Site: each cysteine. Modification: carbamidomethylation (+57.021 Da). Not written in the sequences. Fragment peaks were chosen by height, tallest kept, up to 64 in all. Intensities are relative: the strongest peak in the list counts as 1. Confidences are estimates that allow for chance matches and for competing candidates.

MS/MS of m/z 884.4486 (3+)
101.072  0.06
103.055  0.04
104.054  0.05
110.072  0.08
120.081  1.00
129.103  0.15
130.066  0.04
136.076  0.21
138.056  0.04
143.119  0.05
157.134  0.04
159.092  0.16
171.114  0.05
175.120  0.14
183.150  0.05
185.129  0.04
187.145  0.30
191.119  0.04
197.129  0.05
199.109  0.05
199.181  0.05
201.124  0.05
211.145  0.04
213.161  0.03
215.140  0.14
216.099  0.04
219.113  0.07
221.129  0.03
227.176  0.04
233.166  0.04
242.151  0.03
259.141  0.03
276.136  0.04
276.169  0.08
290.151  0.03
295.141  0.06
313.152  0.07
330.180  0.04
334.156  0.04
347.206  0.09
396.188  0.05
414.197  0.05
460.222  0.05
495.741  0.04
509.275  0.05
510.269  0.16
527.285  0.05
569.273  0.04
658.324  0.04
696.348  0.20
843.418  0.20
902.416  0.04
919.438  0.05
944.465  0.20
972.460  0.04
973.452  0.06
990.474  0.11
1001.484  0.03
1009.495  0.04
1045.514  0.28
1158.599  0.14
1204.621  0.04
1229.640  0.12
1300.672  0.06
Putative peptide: TLPTNTLMGFGAFAALTTFWYATR [almost certain]
Molecular formula: C125H183N29O33S; Precursor mass error: -0.5 ppm; Matched intensity: 78%; Bond coverage: 13 of 23; Organism: Homo sapiens; Observed mass: 2650.324 Da; Order taken from the database: T1-L2, P3-N5, T6-F13
Assigned peaks: y1 (175.120) | y2 (276.169) | y3 (347.206) | y4 (510.269) | y5 (696.348) | y6 (843.418) | y7 (944.465) | y8 (1045.514) | y9 (1158.599) | y10 (1229.640) | y11 (1300.672) | b2 (215.140) | b5 (527.285) | y2-NH3 (259.141) | y3-NH3 (330.180) | b2-H2O (197.129) | b5-H2O (509.275) | a2 (187.145) | internal AL-CO (157.134) | internal PT-CO (171.114) | internal LP-CO (183.150) | internal AL (185.129) | internal AF-CO (191.119) | internal PT (199.109) | internal LP (211.145) | internal TN (216.099) | internal AF (219.113) | internal FGA (276.136) | internal AFA (290.151) | internal PTN-H2O (295.141) | internal PTN (313.152) | internal FW (334.156) | internal PTNT (414.197) | internal NTLM (460.222) | internal PTNTLM (658.324) | imm(M) (104.054) | imm(F) (120.081) | imm(Y) (136.076) | imm(W) (159.092)

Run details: Species sampled: Homo sapiens. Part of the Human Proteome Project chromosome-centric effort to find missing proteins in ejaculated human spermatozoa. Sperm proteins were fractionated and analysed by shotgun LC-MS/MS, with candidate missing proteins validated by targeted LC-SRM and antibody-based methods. Sample details: material: ejaculated spermatozoa. The enzyme used for digestion was trypsin. The fragments were produced by HCD.